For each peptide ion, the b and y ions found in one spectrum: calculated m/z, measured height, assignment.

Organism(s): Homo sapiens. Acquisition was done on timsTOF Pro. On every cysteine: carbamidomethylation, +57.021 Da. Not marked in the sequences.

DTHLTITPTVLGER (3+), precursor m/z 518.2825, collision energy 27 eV
361.183=419 [y3] 467.225=419 [b4] 474.267=581 [y4] 573.336=483 [y5] 674.383=399 [y6]
681.357=1000 [b6] 771.436=355 [y7] 782.404=172 [b7]

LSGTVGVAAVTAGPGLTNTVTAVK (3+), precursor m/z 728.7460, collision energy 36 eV
258.145=298 [b3] 317.218=218 [y3] 418.266=524 [y4] 458.261=502 [b5] 515.282=413 [b6]
517.334=453 [y5] 550.819=538 [y11(2+)] 579.330=596 [y12(2+)] 614.351=329 [b7] 614.848=391 [y13(2+)]
618.382=316 [y6] 665.372=355 [y14(2+)] 685.388=422 [b8] 732.425=498 [y7] 756.425=289 [b9]
833.473=1000 [y8] 835.478=391 [y18(2+)] 855.493=302 [b10] 946.557=378 [y9] 956.541=222 [b11]
1003.578=196 [y10] 1027.578=107 [b12] 1084.600=253 [b13] 1100.631=342 [y11] 1157.652=382 [y12]
1228.690=351 [y13] 1499.843=347 [y16]

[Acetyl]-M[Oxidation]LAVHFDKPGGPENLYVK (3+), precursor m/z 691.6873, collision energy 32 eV
374.174=598 [b3] 473.243=935 [b4] 537.285=762 [y10(2+)] 610.302=312 [b5] 719.345=558 [b13(2+)]
732.380=74 [y13(2+)] 776.367=410 [b14(2+)] 800.910=1000 [y14(2+)] 850.444=918 [y15(2+)] 872.397=385 [b7]
885.962=279 [y16(2+)] 942.504=697 [y17(2+)] 1000.492=328 [b8] 1073.563=492 [y10]

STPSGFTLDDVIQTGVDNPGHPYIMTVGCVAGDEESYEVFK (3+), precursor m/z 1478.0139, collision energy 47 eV
430.193=822 [b5] 678.309=367 [b7] 791.393=911 [b8] 906.420=867 [b9] 1021.447=1000 [b10]
1120.516=689 [b11] 1202.521=889 [y10] 1350.109=478 [y24(2+)] 1361.658=745 [b13] 1372.627=456 [y12]

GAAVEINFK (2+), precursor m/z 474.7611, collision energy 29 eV
294.181=415 [y2] 299.171=537 [b4] 408.224=512 [y3] 521.308=527 [y4] 650.351=1000 [y5]
749.419=708 [y6] 820.456=463 [y7]

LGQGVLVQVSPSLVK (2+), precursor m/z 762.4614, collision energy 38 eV
299.171=756 [b3] 356.193=557 [b4] 359.265=687 [y3] 446.297=740 [y4] 455.261=595 [b5]
543.350=893 [y5] 568.345=611 [b6] 630.382=1000 [y6] 667.414=580 [b7] 729.451=840 [y7]
795.472=473 [b8] 857.509=931 [y8] 956.578=847 [y9] 1069.662=527 [y10] 1168.730=511 [y11]
1225.751=84 [y12]

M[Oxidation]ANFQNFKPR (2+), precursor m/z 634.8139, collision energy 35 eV
272.172=878 [y2] 333.123=989 [b3] 480.191=833 [b4] 661.378=922 [y5] 722.293=755 [b6]
789.437=1000 [y6] 936.505=678 [y7] 1050.548=855 [y8]

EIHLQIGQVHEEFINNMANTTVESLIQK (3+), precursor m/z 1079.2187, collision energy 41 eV
380.193=537 [b3] 493.277=332 [b4] 588.372=383 [y5] 621.336=292 [b5] 707.360=457 [b12(2+)]
717.414=526 [y6] 734.420=1000 [b6] 780.894=451 [b13(2+)] 781.896=611 [y14(2+)] 816.483=514 [y7]
837.436=63 [b14(2+)] 894.457=600 [b15(2+)] 917.530=349 [y8] 1018.568=74 [b9] 1018.578=537 [y9]
1052.518=406 [b18(2+)] 1155.627=354 [b10] 1203.658=411 [y11] 1368.158=446 [b24(2+)] 1424.700=548 [b25(2+)]
1562.784=314 [y14]

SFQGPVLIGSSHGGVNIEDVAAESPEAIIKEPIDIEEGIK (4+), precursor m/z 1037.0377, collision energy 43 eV
363.166=633 [b3] 420.188=798 [b4] 446.261=669 [y4] 616.309=698 [b6] 635.848=834 [y11(2+)]
712.370=439 [b15(2+)] 729.393=503 [b7] 769.392=388 [b16(2+)] 784.451=309 [y14(2+)] 825.934=662 [b17(2+)]
842.477=698 [b8] 890.455=712 [b18(2+)] 941.014=475 [y17(2+)] 947.968=86 [b19(2+)] 997.503=388 [b20(2+)]
1013.551=353 [y9] 1033.021=813 [b21(2+)] 1041.054=439 [y19(2+)] 1068.540=324 [b22(2+)] 1076.573=1000 [y20(2+)]
1142.594=511 [y10] 1183.620=525 [y22(2+)] 1210.621=345 [b12] 1270.689=187 [y11] 1304.684=777 [y24(2+)]
1324.664=719 [b14]

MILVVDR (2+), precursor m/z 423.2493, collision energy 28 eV
245.132=141 [b2] 290.146=130 [y2] 358.216=112 [b3] 389.214=128 [y3] 488.283=326 [y4]
601.367=1000 [y5] 714.451=209 [y6]